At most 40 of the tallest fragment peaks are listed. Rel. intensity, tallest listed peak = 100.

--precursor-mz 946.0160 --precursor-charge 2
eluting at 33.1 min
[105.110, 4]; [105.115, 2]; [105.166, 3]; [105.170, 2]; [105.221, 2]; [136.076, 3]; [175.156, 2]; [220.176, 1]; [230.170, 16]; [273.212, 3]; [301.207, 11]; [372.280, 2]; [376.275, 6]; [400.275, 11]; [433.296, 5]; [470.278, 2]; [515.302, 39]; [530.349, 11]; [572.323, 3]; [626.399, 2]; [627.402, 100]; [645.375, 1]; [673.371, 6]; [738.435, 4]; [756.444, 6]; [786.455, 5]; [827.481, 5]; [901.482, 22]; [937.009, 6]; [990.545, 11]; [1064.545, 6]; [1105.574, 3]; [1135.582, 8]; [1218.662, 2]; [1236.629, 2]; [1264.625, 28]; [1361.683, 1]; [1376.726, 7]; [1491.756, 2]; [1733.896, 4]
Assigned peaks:
- y1, 376.275
- y2, 433.296
- y3, 530.349
- y4, 627.402
- y5, 756.444
- y6, 827.481
- y7, 990.545
- y8, 1105.574
- y9, 1218.662
- y11, 1376.726
- y12, 1491.756
- b1, 301.207
- b2, 400.275
- b3, 515.302
- b4, 572.323
- b5, 673.371
- b6, 786.455
- b7, 901.482
- b8, 1064.545
- b9, 1135.582
- b10, 1264.625
- b11, 1361.683
- y5-18, 738.435
- a1, 273.212
- a2, 372.280
- a5, 645.375
- a10, 1236.629
- precursor-18^2, 937.009
- imm Y, 136.076
- intact tag, 230.170
Best candidate: [TMT6plex]-AVDGTLDYAEPPGK[TMT6plex]
Est. probability: 0.99
PTMs: a TMT 6/10/11-plex tag on the N-terminus and a TMT 6/10/11-plex tag on K14
Elemental formula: C79[13C]8H137N17[15N]2O27
Monoisotopic mass: 1890.0140 Da
Precursor error: +1.8 ppm
Explained intensity: 93%
Bond coverage: 13 of 13
Source protein: YbhB/YbcL family Raf kinase inhibitor-like protein (E8L03_00300, A0ABX6NBJ6)
Protein's organism: Oceanidesulfovibrio marinus
Observed mass: 1890.017 Da
Stretches of unproven order: none

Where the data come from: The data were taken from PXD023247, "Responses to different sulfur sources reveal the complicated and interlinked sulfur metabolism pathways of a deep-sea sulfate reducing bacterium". The sample was taken from Oceanidesulfovibrio marinus. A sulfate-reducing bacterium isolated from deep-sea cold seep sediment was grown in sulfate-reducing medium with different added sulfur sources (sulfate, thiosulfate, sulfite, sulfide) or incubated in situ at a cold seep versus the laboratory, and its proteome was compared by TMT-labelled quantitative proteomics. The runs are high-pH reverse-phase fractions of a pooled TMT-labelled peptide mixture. Sample details: run type: fraction series; strain: CS1; material: cells. The peptides come from proteins digested with trypsin. Precursors were fragmented using HCD; instrument: Q Exactive Plus.